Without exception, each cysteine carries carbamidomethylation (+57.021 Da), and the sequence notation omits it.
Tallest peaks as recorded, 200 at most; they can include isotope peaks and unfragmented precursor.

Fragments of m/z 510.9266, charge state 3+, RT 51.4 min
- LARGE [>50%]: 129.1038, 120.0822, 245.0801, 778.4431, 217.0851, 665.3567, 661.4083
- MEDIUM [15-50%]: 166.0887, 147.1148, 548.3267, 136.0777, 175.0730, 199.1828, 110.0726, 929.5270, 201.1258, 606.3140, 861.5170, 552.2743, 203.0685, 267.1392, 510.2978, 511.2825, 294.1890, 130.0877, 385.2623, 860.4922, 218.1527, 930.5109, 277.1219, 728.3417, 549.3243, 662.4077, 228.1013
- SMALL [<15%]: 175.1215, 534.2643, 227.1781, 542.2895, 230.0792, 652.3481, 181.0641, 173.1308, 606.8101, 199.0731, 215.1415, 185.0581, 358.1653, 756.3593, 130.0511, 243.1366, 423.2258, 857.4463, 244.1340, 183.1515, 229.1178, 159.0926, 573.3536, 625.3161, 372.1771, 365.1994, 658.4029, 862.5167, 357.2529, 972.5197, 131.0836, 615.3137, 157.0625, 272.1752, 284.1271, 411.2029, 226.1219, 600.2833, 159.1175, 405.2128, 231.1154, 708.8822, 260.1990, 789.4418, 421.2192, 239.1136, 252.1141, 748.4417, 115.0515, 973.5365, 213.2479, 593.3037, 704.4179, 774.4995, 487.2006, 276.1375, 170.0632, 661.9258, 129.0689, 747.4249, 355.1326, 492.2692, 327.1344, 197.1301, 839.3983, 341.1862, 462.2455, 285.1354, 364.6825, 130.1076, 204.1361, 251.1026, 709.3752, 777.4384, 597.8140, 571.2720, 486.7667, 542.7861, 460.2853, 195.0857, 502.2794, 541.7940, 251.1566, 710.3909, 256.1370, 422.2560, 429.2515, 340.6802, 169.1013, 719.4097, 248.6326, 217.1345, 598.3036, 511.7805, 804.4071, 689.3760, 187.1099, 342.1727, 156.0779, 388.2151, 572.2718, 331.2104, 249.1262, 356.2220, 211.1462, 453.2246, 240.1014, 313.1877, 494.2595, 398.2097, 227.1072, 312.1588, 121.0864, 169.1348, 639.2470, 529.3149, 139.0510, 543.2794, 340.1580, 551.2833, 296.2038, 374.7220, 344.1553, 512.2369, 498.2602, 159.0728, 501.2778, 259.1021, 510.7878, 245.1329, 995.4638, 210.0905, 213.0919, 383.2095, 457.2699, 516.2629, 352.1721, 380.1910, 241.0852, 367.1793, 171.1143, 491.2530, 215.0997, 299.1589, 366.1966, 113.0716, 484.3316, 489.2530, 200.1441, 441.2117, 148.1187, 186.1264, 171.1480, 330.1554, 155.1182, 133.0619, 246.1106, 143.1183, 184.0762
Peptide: DSVEQDFHLEIAK (fair, 80%); or something unlisted (speculative, 20%)
Neutral mass: 1529.758 Da
Fragment annotation: 147.1148 y1, 218.1527 y2, 460.2853 y4, 573.3536 y5, 429.2515 y7²⁺, 972.5197 y8, 486.7667 y8²⁺, 615.3137 y10²⁺, 203.0685 b2, 129.1038 y1-H2O, 130.0877 y1-NH3, 201.1258 y2-NH3, 541.7940 y9-H2O²⁺, 542.2895 y9-NH3²⁺, 606.3140 y10-H2O²⁺, 185.0581 b2-H2O, 284.1271 b3-H2O, 175.0730 a2, 356.2220 internal-LEI, 110.0726 H immonium, 120.0822 F immonium, 121.0864 F immonium iso1, 130.1076 y1-H2O iso1, 148.1187 y1 iso1, 542.7861 y9-NH3²⁺ iso1, 606.8101 y10-H2O²⁺ iso1

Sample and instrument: The sample derives from Homo sapiens. Sample details: strain: HK-2; material: cells; treatment: sodium oxalate. The sample was digested using trypsin. Note that the data were acquired on Q Exactive with HCD fragmentation.